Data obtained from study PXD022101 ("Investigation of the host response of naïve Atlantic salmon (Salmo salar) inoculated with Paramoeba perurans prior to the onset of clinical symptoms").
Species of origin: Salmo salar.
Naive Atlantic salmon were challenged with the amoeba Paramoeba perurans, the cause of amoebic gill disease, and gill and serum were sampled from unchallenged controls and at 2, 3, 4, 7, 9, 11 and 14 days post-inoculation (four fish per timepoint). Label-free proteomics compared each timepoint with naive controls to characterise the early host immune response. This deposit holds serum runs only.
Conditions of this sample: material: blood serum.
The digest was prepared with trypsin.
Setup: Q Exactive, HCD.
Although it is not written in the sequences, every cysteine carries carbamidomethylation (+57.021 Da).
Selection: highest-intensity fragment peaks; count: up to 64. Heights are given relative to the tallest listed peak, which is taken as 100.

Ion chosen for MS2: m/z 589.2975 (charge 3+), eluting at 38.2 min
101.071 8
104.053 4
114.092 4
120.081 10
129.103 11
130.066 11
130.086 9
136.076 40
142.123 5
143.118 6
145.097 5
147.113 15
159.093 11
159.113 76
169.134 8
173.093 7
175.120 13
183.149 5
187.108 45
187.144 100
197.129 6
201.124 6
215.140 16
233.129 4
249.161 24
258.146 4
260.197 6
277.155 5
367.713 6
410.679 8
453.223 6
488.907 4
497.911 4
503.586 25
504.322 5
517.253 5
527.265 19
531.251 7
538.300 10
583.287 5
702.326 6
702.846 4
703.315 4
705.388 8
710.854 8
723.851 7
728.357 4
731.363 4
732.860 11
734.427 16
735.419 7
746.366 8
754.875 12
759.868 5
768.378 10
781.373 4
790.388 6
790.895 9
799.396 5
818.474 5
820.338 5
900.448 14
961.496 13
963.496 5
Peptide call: SVAPLAENLQSQLTTR plus a calcium ion in place of two protons (+37.947 Da), site not determined
Est. probability: 40%
Fragment matches: immonium Q (101.071); a2 (159.113); y1 (175.120); b2 (187.108); b3 (258.146); y13(3+) (503.586); y14(3+) (527.265); y6 (705.388); y13-NH3(2+) (746.366); y13(2+) (754.875); y14(2+) (790.388); y14(2+) M+1 (790.895)